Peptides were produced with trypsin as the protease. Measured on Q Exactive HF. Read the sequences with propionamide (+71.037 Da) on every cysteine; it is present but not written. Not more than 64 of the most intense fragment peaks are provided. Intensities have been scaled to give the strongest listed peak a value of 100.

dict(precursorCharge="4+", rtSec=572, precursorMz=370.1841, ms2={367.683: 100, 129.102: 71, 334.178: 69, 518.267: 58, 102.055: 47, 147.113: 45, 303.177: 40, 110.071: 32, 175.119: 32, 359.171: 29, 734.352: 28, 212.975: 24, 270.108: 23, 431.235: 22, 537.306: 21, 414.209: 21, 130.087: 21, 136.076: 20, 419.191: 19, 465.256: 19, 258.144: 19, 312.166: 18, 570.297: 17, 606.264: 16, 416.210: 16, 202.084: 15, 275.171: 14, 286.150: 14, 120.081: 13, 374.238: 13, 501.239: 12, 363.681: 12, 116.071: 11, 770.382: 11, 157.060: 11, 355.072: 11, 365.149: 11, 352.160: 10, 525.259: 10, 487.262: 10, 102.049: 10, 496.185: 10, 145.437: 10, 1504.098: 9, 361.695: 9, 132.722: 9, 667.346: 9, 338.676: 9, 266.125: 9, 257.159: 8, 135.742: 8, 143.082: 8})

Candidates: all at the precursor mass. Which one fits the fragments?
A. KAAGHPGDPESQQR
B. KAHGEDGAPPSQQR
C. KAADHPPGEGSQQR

Answer: A

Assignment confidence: 99%
Fragment matches:
b8++	367.68
y4	518.27
imm. E	102.06
y2	303.18
imm. H	110.07
y1	175.12
b8-NH3++	359.17
b8	734.35
int. PGD	270.11
y3	431.24
y3-NH3	414.21
b5	465.26
b9++	416.21
y2-NH3	286.15
y4-NH3	501.24
y6-H2O++	363.68
int. AGH	266.13